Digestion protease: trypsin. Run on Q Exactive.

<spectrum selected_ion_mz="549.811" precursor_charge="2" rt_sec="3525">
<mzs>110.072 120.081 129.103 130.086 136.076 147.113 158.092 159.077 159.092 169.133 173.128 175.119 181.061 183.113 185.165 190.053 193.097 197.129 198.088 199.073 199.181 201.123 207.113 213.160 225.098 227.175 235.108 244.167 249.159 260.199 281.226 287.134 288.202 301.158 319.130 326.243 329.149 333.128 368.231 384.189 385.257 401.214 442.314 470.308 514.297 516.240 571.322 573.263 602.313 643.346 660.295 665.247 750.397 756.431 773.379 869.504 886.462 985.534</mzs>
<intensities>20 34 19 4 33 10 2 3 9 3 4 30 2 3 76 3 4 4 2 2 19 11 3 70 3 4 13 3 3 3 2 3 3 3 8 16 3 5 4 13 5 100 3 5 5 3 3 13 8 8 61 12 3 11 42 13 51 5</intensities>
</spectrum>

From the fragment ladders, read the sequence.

The precursor sits at m/z 549.811 with charge 2+, so the neutral mass is 1097.607 Da.

Beginning at water plus a proton (19.018), read the y ions from the C-terminus:
y1 175.119: +156.101 = R
y3 401.214: +226.095 = a mass that would fit E + P
y4 516.240: +115.026 = D
y5 573.263: +57.023 = G
y6 660.295: +87.032 = S
y7 773.379: +113.084 = L/I
y8 886.462: +113.083 = L/I
y9 985.534: +99.072 = V
Whole peptide (MH+) minus the last y ion: 113.08 = L/I

b series, N-terminal residue first, counted from a proton (1.007):
b2 213.160: +212.153 = a mass that would fit L/I + V
b3 326.243: +113.083 = L/I

The steps fix LVLLSGD[226.095]R, where a mass stands for residues that they leave open. Mass does not tell L from I, so L stands for either.

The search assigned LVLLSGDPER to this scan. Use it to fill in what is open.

PE weighs 226.095, for the gap of 226.095.
Its calculated mass is 1097.608 Da, and the precursor gives 1097.607.

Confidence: 0.99
Explained peaks: 158.092 is y1-NH3, 173.128 is int(LS-CO), 175.119 is y1, 183.113 is int(LS-H2O), 185.165 is a2, 199.181 is int(LL-CO), 201.123 is int(LS), 213.160 is b2, 227.175 is int(LL), 287.134 is y5++, 326.243 is b3, 384.189 is y3-NH3, 401.214 is y3, 516.240 is y4, 573.263 is y5, 660.295 is y6, 773.379 is y7, 886.462 is y8, 985.534 is y9